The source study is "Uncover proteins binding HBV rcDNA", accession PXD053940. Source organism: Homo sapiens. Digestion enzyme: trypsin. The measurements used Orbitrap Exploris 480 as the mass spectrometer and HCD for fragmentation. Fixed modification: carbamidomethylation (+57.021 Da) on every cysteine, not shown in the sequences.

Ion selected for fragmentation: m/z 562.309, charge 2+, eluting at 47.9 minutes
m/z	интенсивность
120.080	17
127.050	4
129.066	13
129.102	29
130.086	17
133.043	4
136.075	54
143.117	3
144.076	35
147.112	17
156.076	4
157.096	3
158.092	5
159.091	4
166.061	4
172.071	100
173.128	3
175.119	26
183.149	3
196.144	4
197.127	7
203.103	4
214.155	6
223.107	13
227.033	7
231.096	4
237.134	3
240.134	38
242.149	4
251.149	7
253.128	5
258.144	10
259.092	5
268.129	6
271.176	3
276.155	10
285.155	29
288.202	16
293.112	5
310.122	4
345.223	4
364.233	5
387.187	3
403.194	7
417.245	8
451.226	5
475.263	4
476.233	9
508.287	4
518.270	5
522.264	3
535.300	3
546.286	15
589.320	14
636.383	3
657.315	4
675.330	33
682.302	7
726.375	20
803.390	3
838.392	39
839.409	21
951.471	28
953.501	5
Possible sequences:
* [Carbamyl]-QLLHLAEEK | 0.75
Neutral mass: 1122.603 Da
Peak annotations:
  172.071 b1
  144.076 a1
  285.155 b2
  129.102 y1-H2O
  726.375 y6
  147.112 y1
  130.086 y1-NH3
  589.320 y5
  276.155 y2
  258.144 y2-H2O
  476.233 y4
  268.129 b2-NH3
  451.226 int HLAE
  518.270 b4-NH3
  364.233 int LLH
  387.187 y3-H2O
  535.300 b4